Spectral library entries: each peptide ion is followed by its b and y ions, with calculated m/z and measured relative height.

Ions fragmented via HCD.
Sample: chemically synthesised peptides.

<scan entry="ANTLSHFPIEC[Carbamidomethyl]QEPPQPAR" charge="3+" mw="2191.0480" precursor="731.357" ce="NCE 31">
<masses>172.108 175.119 186.087 246.156 284.664 287.135 333.190 343.209 434.719 487.251 555.783 568.320 624.310 665.373 699.827 764.348 771.378 794.416 861.401 868.431 922.474 953.467 981.515 1061.013 1082.505 1110.558 1211.547 1270.589 1398.647 1421.684 1527.690</masses>
<heights>1 47 10 12 15 7 56 70 2 11 1 29 10 100 4 3 14 11 2 1 7 2 8 2 2 7 2 2 2 3 6</heights>
<label>"y_3^2" "y_1" "b_2" "y_2" "y_5^2" "b_3" "y_6^2" "y_3" "b_8^2" "b_5" "b_10^2" "y_5" "b_6" "y_6" "b_12^2" "b_13^2" "b_7" "y_7" "b_15^2" "b_8" "y_8" "y_16^2" "b_9" "y_18^2" "y_9" "b_10" "y_10" "b_11" "b_12" "y_12" "b_13"</label>
</scan>

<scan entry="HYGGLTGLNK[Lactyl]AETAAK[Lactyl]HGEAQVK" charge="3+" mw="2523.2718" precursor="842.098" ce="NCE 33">
<masses>147.113 246.181 301.130 358.151 374.240 384.704 415.172 445.277 484.762 520.280 528.257 555.799 557.288 574.320 592.807 606.323 629.304 631.341 686.326 707.852 768.400 799.410 806.420 863.442 913.453 919.984 947.476 948.495 968.516 999.019 1039.553 1076.027 1110.590 1112.582 1113.569 1140.056 1184.606 1189.590 1194.114 1211.638 1313.648 1340.680 1411.718 1611.834 1725.877 1756.886</masses>
<heights>63 19 90 7 8 18 11 26 6 6 16 6 88 6 8 11 11 49 17 7 73 31 7 10 42 6 8 7 29 16 50 10 40 35 32 13 21 10 11 44 11 100 33 11 11 11</heights>
<label>"y_1" "y_2" "b_2" "b_3" "y_3" "y_7^2" "b_4" "y_4" "y_8^2" "y_9^2" "b_5" "y_10^2" "b_10^2" "y_5" "b_11^2" "y_11^2" "b_6" "y_6" "b_7" "b_13^2" "y_7" "b_8" "y_14^2" "y_15^2" "b_9" "y_16^2" "b_17^2" "y_17^2" "y_8" "y_18^2" "y_9" "b_20^2" "y_10" "y_21^2" "b_10" "b_21^2" "b_11" "b_22^2" "y_22^2" "y_11" "b_12" "y_12" "y_13" "y_14" "y_15" "b_16"</label>
</scan>

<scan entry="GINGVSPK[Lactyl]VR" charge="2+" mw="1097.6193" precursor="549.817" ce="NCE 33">
<masses>171.113 175.119 274.187 285.156 329.698 342.177 441.246 474.303 571.356 658.388 757.457 814.478 928.521</masses>
<heights>12 10 2 4 5 6 1 1 36 100 15 33 34</heights>
<label>"b_2" "y_1" "y_2" "b_3" "y_5^2" "b_4" "b_5" "y_3" "y_4" "y_5" "y_6" "y_7" "y_8"</label>
</scan>

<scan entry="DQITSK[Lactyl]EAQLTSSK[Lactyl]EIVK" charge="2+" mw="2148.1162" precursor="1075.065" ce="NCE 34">
<masses>147.113 244.093 246.181 357.177 359.265 458.225 488.308 688.424 775.456 862.488 874.415 963.536 1076.620 1204.678 1275.715 1404.758 1604.874 1691.906 1792.954</masses>
<heights>14 100 11 24 9 17 15 12 12 22 6 44 34 34 34 56 8 12 8</heights>
<label>"y_1" "b_2" "y_2" "b_3" "y_3" "b_4" "y_4" "y_5" "y_6" "y_7" "b_7" "y_8" "y_9" "y_10" "y_11" "y_12" "y_13" "y_14" "y_15"</label>
</scan>

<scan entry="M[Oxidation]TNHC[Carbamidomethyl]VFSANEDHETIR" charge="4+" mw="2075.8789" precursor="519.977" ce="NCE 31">
<masses>175.119 249.090 288.203 328.180 363.133 385.693 389.251 440.206 450.215 500.192 507.236 518.293 542.755 586.271 610.273 655.352 659.805 660.223 709.339 770.379 899.422 951.891 1013.465 1084.502 1171.534 1318.602</masses>
<heights>20 7 2 18 6 6 17 7 7 4 27 18 31 100 3 27 61 1 5 21 18 1 13 3 2 1</heights>
<label>"y_1" "b_2" "y_2" "y_5^2" "b_3" "y_6^2" "y_3" "y_11^3" "y_7^2" "b_4" "y_8^2" "y_4" "y_9^2" "y_10^2" "y_15^3" "y_5" "y_11^2" "b_5" "y_12^2" "y_6" "y_7" "b_16^2" "y_8" "y_9" "y_10" "y_11"</label>
</scan>

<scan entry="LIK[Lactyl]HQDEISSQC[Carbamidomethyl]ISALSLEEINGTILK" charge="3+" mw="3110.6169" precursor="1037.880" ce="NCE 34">
<masses>147.113 260.197 531.350 564.350 645.393 758.477 887.520 936.479 1016.562 1049.563 1129.646 1136.595 1216.678 1234.123 1487.832</masses>
<heights>33 22 30 19 36 29 23 50 55 100 36 36 83 21 27</heights>
<label>"y_1" "y_2" "y_5" "b_4" "y_6" "y_7" "y_8" "b_7" "y_9" "b_8" "y_10" "b_9" "y_11" "b_21^2" "y_14"</label>
</scan>

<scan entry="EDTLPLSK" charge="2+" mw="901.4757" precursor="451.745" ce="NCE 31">
<masses>147.113 222.644 234.145 245.077 279.186 329.710 346.124 347.229 444.282 557.366 658.413 773.440</masses>
<heights>11 2 36 5 2 1 2 13 100 7 7 4</heights>
<label>"y_1" "y_4^2" "y_2" "b_2" "y_5^2" "y_6^2" "b_3" "y_3" "y_4" "y_5" "y_6" "y_7"</label>
</scan>

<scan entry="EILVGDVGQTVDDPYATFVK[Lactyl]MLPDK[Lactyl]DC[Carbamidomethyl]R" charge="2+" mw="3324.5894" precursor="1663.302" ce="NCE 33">
<masses>175.119 243.134 356.218 627.335 726.403</masses>
<heights>55 100 79 67 44</heights>
<label>"y_1" "b_2" "b_3" "b_6" "b_7"</label>
</scan>

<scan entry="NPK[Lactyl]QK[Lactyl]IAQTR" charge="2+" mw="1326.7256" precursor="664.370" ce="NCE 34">
<masses>175.119 212.103 276.167 404.225 412.219 475.262 540.278 558.822 588.346 607.349 740.394 788.462 916.521 1116.637</masses>
<heights>37 12 12 13 17 49 4 8 37 59 6 55 100 25</heights>
<label>"y_1" "b_2" "y_2" "y_3" "b_3" "y_4" "b_4" "y_8^2" "y_5" "y_9^2" "b_5" "y_6" "y_7" "y_8"</label>
</scan>

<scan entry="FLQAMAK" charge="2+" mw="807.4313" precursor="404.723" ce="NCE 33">
<masses>147.113 218.150 261.160 349.190 420.228 548.286 661.370</masses>
<heights>100 70 22 72 62 74 54</heights>
<label>"y_1" "y_2" "b_2" "y_3" "y_4" "y_5" "y_6"</label>
</scan>

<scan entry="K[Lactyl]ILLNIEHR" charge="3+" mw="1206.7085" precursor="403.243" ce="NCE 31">
<masses>156.593 175.119 221.114 270.691 277.656 312.178 314.207 334.677 384.255 391.219 427.292 441.220 447.761 504.303 540.376 554.305 654.419 668.347 767.503 781.432 894.516 896.545</masses>
<heights>11 100 5 2 6 99 70 26 1 37 86 90 38 19 20 37 23 64 2 33 1 2</heights>
<label>"y_2^2" "y_1" "y_3^2" "b_4^2" "y_4^2" "y_2" "b_2" "y_5^2" "b_6^2" "y_6^2" "b_3" "y_3" "y_7^2" "y_8^2" "b_4" "y_4" "b_5" "y_5" "b_6" "y_6" "y_7" "b_7"</label>
</scan>

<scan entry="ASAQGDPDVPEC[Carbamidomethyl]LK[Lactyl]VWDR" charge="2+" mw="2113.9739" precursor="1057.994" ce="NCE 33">
<masses>159.076 175.119 290.146 476.225 530.221 575.294 775.410</masses>
<heights>30 100 15 50 32 27 32</heights>
<label>"b_2" "y_1" "y_2" "y_3" "b_6" "y_4" "y_5"</label>
</scan>

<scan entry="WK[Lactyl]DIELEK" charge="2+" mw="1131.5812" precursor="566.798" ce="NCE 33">
<masses>147.113 276.155 387.203 389.239 473.758 502.230 518.282 615.314 631.366 744.356 746.393 857.440 946.509</masses>
<heights>34 23 15 30 2 12 16 4 26 9 100 2 79</heights>
<label>"y_1" "y_2" "b_2" "y_3" "y_7^2" "b_3" "y_4" "b_4" "y_5" "b_5" "y_6" "b_6" "y_7"</label>
</scan>

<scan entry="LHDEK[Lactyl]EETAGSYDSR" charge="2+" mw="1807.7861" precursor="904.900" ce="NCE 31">
<masses>175.119 251.150 262.151 366.177 377.178 477.214 495.220 627.273 684.295 695.336 755.332 824.378 848.358 856.380 953.421 985.422 1054.469 1114.465 1125.506 1269.559 1314.581 1432.623 1443.623 1547.650 1558.650 1634.682</masses>
<heights>59 100 80 40 1 1 21 11 32 14 16 14 67 29 7 25 2 30 7 1 16 1 16 2 45 2</heights>
<label>"y_1" "b_2" "y_2" "b_3" "y_3" "b_7^2" "b_4" "y_5" "y_6" "b_5" "y_7" "b_6" "y_14^2" "y_8" "b_7" "y_9" "b_8" "y_10" "b_9" "b_11" "y_11" "b_12" "y_12" "b_13" "y_13" "b_14"</label>
</scan>